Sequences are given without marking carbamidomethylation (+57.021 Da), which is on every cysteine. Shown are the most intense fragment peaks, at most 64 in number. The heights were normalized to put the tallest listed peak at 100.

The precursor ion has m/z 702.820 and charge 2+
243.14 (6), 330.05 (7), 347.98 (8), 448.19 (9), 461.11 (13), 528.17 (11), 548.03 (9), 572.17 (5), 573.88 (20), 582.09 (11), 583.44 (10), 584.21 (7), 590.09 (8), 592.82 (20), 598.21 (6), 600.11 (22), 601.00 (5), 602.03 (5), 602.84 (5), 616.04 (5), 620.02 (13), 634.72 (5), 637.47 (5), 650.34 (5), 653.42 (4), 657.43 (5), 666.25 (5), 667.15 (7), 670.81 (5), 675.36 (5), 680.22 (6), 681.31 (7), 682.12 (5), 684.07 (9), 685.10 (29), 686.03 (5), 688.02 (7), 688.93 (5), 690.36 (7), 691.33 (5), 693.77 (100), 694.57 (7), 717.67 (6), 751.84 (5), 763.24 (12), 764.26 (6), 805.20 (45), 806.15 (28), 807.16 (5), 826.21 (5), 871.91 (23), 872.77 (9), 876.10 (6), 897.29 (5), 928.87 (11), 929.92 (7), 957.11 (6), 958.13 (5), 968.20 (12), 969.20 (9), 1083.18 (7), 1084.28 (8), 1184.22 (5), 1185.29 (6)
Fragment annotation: {"448.19": "y4", "805.20": "y7 +PFL", "968.20": "y8 +Y", "592.82": "y10 2+ +TD", "600.11": "b5", "690.36": "y6-H2O", "582.09": "b5-H2O", "826.21": "b7-H2O", "572.17": "a5", "693.77": "precursor-H2O 2+", "601.00": "b5 iso1", "806.15": "y7 iso1"}
Peptide candidates:
#1 GYTDYPFLDEGK (prob. 90%)
Mods: none
Chemical formula: C65H89N13O22
Explained intensity: 40%
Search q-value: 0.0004
Observed mass: 1403.625 Da

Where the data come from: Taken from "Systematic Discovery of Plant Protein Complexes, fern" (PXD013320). Source organism: Ceratopteris richardii. Experimental condition: run type: fraction series; material: frond extract; extract: native extract, size exclusion chromatography. The proteins underwent trypsin digestion. Acquisition instrument: Orbitrap Fusion. Fragment m/z values are accurate only to about 0.5.